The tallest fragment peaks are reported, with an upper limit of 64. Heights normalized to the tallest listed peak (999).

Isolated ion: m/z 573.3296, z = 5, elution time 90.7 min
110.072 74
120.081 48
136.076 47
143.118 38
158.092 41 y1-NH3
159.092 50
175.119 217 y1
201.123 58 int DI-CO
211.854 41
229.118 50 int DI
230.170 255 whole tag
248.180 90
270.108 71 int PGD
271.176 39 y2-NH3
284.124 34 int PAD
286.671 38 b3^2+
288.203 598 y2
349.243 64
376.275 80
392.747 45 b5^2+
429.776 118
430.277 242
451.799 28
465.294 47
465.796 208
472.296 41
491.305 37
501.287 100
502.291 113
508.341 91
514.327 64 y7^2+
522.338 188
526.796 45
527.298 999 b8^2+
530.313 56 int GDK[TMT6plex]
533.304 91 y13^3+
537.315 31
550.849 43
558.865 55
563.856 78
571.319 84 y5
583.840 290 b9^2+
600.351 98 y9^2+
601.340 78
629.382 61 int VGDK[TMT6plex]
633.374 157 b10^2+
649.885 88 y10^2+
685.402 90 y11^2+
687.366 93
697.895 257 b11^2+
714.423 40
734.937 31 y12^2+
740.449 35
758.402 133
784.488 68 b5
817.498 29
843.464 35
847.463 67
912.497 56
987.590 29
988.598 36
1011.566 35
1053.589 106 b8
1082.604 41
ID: [TMT6plex]-ARDIVPGDIVEVAVGDK[TMT6plex]VPADIR 60% / [TMT6plex]-ARDIVPGDIVEVAVGDK[TMT6plex]VPADLR 35%
Leucine and isoleucine cannot be told apart here.
Neutral mass: 2861.612 Da

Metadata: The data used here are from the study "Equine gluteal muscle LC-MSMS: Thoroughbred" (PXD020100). The sample was sourced from Equus caballus. The study asks which muscle proteins and pathways underlie susceptibility to recurrent exertional rhabdomyolysis in Thoroughbred racehorses. Gluteus medius biopsies from race-trained mares taken after exercise were compared between healthy controls and RER-susceptible horses (between episodes) by TMT-labelled quantitative proteomics; dantrolene-treated susceptible horses were studied by RNA-seq. The single deposited run is a merged TMT11 multiplex containing all samples. Experimental condition: strain: Thoroughbred; material: gluteus medius muscle; mixed groups: 5 RER-susceptible and 5 control horses in one TMT11 multiplex. Digestion: trypsin. The mass spectrometer used for acquisition was Q Exactive HF.